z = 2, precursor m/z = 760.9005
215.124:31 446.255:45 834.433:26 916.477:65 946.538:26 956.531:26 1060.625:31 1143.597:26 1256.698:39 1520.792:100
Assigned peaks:
  916.477 y9
  1143.597 y11
  1256.698 y12
  1520.792 p
Sequence: YTLNILEDIGGGQK 60%

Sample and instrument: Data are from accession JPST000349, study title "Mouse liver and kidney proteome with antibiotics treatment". Derived from Mus musculus. Sample conditions: material: liver. Peptides were produced with trypsin as the protease. Measured on TripleTOF 5600.